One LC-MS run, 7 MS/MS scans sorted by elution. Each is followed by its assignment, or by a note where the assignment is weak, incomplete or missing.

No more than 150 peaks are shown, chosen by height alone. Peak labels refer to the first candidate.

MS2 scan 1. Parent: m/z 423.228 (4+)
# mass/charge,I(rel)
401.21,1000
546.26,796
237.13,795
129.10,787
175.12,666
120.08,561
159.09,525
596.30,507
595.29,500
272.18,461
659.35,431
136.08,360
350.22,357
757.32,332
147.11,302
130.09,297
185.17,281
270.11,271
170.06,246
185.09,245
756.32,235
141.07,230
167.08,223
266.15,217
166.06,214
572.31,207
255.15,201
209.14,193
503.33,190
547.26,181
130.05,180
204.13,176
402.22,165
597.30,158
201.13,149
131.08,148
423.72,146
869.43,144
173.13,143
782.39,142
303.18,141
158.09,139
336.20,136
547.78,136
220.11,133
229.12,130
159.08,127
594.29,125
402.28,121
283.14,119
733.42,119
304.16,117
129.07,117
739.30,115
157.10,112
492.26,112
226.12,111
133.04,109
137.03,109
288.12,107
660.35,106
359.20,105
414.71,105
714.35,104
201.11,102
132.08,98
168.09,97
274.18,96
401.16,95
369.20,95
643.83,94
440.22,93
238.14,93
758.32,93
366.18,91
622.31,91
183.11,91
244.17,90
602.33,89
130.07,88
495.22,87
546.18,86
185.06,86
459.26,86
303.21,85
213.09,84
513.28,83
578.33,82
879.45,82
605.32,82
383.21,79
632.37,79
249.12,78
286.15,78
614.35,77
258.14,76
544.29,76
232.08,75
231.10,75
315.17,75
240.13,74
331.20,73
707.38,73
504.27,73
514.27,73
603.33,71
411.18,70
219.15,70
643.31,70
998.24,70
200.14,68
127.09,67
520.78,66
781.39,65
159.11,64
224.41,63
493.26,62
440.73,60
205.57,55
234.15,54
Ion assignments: y1-H2O (129.10); y1-NH3 (130.09); y1 (147.11); a2 (185.17); y2 (303.21); b3 (350.22); y3 (402.28); y8²⁺ (492.26); y12³⁺ (493.26); y4 (503.33); y9-H2O²⁺ (547.78); b5 (578.33); b10²⁺ (594.29); y5 (632.37); y6 (733.42)
Proposed sequence: LVHVEEPH[+15.9949]TETVRK
Est. probability: 30%
Next best: LVHVEEP[+15.9949]HTETVRK, 10%
Observed mass: 1688.883 Da

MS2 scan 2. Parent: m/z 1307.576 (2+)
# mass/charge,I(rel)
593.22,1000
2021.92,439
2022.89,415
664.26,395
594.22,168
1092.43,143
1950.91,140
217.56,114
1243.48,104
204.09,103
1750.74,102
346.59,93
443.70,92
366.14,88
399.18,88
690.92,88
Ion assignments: y5 (593.22); y5 isotope (594.22); y6 (664.26); b9 (1092.43); b15 (1750.74); b17 (1950.91); b18 (2021.92)
Proposed sequence: SYSC[+57.0215]QVTHEGSTVEK[+57.0215]TVAPTEC[+57.0215]S
Est. probability: 25%
Next best: SYSC[+57.0215]QVTHEGSTVE[+57.0215]KTVAPTEC[+57.0215]S, 10%
Observed mass: 2613.137 Da

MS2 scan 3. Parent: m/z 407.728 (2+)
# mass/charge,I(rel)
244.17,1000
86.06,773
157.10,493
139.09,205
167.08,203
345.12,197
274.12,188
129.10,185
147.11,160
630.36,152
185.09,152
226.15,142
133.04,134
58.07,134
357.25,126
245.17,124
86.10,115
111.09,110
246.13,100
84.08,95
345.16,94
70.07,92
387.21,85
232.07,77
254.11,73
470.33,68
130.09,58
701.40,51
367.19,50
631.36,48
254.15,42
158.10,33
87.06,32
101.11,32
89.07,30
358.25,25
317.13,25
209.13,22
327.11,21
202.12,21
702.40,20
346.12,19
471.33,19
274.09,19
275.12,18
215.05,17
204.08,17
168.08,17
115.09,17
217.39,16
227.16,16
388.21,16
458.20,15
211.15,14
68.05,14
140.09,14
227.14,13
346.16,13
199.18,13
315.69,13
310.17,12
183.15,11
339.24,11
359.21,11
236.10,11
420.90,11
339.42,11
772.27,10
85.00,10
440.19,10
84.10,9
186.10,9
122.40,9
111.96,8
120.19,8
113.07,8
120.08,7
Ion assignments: imm(P) (70.07); imm(K-NH3) (84.08); a1 (86.06); imm(L/I) (86.10); a1 isotope (87.06); imm(K) (101.11); y1-H2O (129.10); y1-NH3 (130.09); imm(C(cam)) (133.04); y1 (147.11); a2 (157.10); a2 isotope (158.10); b2-H2O (167.08); b2-H2O isotope (168.08); internal LP-CO (183.15); b2 (185.09); b2 isotope (186.10); internal AC[+57.0215]-CO (204.08); internal LP (211.15); y2-H2O (226.15); y2-NH3 (227.14); y2-H2O isotope (227.16); internal AC[+57.0215] (232.07); y2 (244.17); y2 isotope (245.17); internal C[+57.0215]L-CO (246.13); internal C[+57.0215]L (274.12); internal C[+57.0215]L isotope (275.12); y5²⁺ (315.69); a3 (317.13); b3-H2O (327.11); y3-H2O (339.24); b3 (345.12); internal AC[+57.0215]L (345.16); b3 isotope (346.12); internal AC[+57.0215]L isotope (346.16); y3 (357.25); y3 isotope (358.25); internal C[+57.0215]LL (387.21); internal C[+57.0215]LL isotope (388.21); b4-H2O (440.19); y4 (470.33); y4 isotope (471.33); y5 (630.36); y5 isotope (631.36); y6 (701.40); y6 isotope (702.40)
Proposed sequence: [+42.0106]-AAC[+57.0215]LLPK
Est. probability: 90%
Modifications: acetylation on the N-terminus and carbamidomethylation on C3
Matched intensity: 85%
Observed mass: 813.441 Da
Stretches of unproven order: none

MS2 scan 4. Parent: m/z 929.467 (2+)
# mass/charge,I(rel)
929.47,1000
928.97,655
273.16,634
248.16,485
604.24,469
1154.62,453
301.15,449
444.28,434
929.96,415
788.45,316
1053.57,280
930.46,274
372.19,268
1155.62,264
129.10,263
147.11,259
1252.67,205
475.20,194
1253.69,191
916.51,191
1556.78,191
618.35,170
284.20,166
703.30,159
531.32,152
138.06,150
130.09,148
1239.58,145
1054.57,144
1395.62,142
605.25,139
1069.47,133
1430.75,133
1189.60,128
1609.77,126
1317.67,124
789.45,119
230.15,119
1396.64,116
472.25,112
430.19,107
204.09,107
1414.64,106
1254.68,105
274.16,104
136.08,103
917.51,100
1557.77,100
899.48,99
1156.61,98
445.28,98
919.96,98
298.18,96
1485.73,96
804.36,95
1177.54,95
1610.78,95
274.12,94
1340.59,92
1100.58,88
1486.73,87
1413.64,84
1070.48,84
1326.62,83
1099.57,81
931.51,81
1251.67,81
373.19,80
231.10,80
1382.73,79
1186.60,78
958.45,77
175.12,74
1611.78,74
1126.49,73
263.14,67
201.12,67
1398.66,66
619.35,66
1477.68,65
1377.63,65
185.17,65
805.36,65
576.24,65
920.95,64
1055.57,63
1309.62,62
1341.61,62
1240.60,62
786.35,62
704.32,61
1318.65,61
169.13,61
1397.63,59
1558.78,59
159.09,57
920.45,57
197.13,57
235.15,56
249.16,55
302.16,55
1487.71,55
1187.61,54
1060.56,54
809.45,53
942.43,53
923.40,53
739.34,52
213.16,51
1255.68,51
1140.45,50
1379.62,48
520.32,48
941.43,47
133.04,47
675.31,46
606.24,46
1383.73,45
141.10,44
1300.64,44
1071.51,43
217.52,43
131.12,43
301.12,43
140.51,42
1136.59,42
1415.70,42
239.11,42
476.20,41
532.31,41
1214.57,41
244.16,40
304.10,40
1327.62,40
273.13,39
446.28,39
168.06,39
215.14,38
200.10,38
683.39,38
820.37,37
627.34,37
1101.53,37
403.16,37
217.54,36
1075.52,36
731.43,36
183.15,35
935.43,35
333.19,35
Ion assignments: y1-H2O (129.10); y1-NH3 (130.09); imm(C(cam)) (133.04); imm(Y) (136.08); y1 (147.11); y2-H2O (230.15); a2 (235.15); y2 (248.16); y2 isotope (249.16); b2 (263.14); internal PVT (298.18); y4 (444.28); y4 isotope (445.28); y5 (531.32); y6 (618.35); y12²⁺ (627.34); b6 (704.32); y7 (731.43); y8 (788.45); y8 isotope (789.45); y9-NH3 (899.48); y9 (916.51); y9 isotope (917.51); p²⁺ (929.47); p²⁺ isotope (929.96); p²⁺ 2nd isotope (930.46); b8 (942.43); y10 (1053.57); y10 isotope (1054.57); y10 2nd isotope (1055.57); y11-H2O (1136.59); y11 (1154.62); y11 isotope (1155.62); b13 (1414.64)
Proposed sequence: VYAC[+57.0215]E[-18.0106]VTHQGLSSPVTK
Est. probability: 60%
Observed mass: 1856.919 Da

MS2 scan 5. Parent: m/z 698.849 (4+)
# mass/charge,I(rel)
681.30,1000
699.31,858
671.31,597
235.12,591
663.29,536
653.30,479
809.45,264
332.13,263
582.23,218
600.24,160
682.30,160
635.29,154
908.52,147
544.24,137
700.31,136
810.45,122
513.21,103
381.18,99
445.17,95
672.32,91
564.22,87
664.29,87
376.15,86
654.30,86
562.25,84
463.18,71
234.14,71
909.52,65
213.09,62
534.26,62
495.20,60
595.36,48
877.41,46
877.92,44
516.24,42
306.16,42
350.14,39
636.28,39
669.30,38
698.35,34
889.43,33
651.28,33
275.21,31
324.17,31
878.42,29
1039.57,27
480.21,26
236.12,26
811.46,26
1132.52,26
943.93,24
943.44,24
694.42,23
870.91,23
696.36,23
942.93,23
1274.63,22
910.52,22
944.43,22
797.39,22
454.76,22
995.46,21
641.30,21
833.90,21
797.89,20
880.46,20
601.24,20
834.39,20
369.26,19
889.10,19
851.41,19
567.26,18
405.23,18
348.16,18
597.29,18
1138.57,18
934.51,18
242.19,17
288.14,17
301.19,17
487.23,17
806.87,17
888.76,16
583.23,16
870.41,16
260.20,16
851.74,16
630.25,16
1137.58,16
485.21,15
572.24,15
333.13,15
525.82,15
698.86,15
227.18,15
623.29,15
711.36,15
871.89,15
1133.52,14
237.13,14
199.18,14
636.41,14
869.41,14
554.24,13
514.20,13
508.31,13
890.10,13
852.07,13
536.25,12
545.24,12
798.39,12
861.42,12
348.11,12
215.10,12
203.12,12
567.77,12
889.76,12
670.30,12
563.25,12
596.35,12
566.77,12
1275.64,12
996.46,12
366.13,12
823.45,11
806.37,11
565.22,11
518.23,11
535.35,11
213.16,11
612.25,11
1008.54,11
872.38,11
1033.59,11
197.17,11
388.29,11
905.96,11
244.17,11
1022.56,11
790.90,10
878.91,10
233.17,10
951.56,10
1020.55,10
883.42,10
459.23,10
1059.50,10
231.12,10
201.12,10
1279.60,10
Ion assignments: b2 (213.16); y2 (275.21); b3 (369.26); y3 (388.29); b7²⁺ (405.23); b8²⁺ (454.76); y4 (535.35); b5 (595.36); y5 (636.41); b6 (694.42); y11²⁺ (711.36); y13²⁺ (797.39); y13²⁺ isotope (797.89); y13²⁺ 2nd isotope (798.39); b7 (809.45); b7 isotope (810.45); b7 2nd isotope (811.46); y14²⁺ (877.41); b8 (908.52); b8 isotope (909.52); y15²⁺ (942.93); y15²⁺ isotope (943.44); y8 (1008.54); b9 (1039.57); y9 (1137.58); y10 (1274.63); y10 isotope (1275.64)
Proposed sequence: LVRPEVDVMC[+57.0215]TAFHD[+14.0157]NEETFLKK
Est. probability: 40%
Observed mass: 2791.367 Da

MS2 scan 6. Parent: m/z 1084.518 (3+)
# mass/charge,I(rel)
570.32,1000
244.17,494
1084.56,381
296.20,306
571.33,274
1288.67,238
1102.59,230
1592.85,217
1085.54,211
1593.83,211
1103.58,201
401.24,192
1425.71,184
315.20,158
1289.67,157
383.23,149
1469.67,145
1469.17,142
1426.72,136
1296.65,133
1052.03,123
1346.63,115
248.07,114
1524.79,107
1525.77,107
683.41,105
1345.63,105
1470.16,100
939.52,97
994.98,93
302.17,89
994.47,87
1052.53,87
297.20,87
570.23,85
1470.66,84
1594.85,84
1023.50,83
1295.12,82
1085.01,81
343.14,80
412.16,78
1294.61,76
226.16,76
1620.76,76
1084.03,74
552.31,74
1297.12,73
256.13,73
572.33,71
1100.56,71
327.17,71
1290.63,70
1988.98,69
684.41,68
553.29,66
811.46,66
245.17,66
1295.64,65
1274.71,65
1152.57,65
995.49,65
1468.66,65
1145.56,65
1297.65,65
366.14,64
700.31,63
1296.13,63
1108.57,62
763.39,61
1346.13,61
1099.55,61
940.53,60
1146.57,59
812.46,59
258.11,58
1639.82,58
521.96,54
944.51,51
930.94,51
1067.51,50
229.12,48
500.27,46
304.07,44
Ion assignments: none
Proposed sequence: unidentified
Observed mass: 3250.532 Da

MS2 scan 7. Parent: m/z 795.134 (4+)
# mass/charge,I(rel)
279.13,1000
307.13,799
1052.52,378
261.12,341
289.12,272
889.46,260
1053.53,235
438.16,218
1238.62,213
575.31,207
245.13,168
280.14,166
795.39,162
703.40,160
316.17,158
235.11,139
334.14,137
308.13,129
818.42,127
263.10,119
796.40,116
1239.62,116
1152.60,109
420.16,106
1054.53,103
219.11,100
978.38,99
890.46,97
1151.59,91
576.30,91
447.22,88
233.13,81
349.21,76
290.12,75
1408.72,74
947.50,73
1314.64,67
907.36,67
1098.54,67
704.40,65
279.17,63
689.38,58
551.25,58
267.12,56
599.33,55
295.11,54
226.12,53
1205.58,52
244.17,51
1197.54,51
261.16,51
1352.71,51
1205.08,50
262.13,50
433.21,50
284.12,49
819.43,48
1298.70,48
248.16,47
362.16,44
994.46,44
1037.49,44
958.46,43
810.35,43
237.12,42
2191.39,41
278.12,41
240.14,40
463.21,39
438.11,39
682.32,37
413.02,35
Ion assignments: internal AF (219.11); internal ML (245.13); y2 (248.16); internal FD (263.10); internal YM-CO (267.12); a2 (279.13); a2 isotope (280.14); b2-H2O (289.12); b2-H2O isotope (290.12); internal YM (295.11); b2 (307.13); b2 isotope (308.13); internal MLA (316.17); internal AFD (334.14); y3 (349.21); b3-H2O (420.16); internal AFDV (433.21); b3 (438.16); internal LAFD (447.22); b4 (551.25); y5 (575.31); y10²⁺ (576.30); y6 (703.40); y6 isotope (704.40); y7 (818.42); y7 isotope (819.43); y8 (889.46); y8 isotope (890.46); y9 (1052.52); y9 isotope (1053.53); y9 2nd isotope (1054.53); y10 (1151.59); y10 isotope (1152.60); y21²⁺ (1205.08); y21²⁺ isotope (1205.58); y11 (1238.62); y11 isotope (1239.62); y13 (1408.72)
Proposed sequence: [+42.0106]-TYMLAFDVNDEKNWGLSVYADKPETTK
Est. probability: 85%
Modifications: acetylation on the N-terminus
Matched intensity: 73%
Observed mass: 3176.507 Da
Stretches of unproven order: T1-Y2, A5-F6, D7-W14, G15-L16, P23-E24, T26-K27

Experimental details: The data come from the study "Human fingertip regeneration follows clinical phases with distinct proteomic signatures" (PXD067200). The sample was prepared from Homo sapiens. Experimental condition: material: wound fluid; clinical group: fingertip amputation wound; treatment: silicone finger cap. enzyme=trypsin. The instrument in this experiment was Q Exactive HF.